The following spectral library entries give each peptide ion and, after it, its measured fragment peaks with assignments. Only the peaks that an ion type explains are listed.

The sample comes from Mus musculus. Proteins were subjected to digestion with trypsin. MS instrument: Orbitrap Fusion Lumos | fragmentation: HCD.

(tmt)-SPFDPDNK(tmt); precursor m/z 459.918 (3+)
120.081 12 imm F
185.092 16 internal-DP-28
213.087 21 internal-DP
217.134 3 internal-PF-28
230.170 93 whole tag
245.128 2 internal-PF
289.207 20 a1
317.202 99 b1
327.130 3 internal-PDN
328.114 6 internal-DPD
343.190 4 y4-17^2+
351.703 10 y4^2+
360.156 7 internal-PFD
376.276 49 y1
386.260 4 a2
414.255 5 b2
473.292 13 y2-17
490.319 77 y2
533.328 27 a3
561.324 35 b3
587.335 9 y3-18
588.319 12 y3-17
605.346 67 y3
658.339 3 b4-18
676.350 100 b4
684.387 5 y4-18
685.373 3 y4-17
702.398 20 y4
888.429 2 b6
Match confidence: 99%

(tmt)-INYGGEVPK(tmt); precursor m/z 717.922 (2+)
136.076 12 imm Y
230.170 100 whole tag
315.259 11 a1
343.254 14 b1
376.276 66 y1
457.297 15 b2
473.328 58 y2
572.397 11 y3
592.365 7 a3
620.361 6 b3
734.402 5 b5
758.462 5 y5
815.481 8 y6
835.450 12 a6
863.445 44 b6
934.518 9 a7
962.513 25 b7
978.543 6 y7
1092.586 12 y8
Match confidence: 99%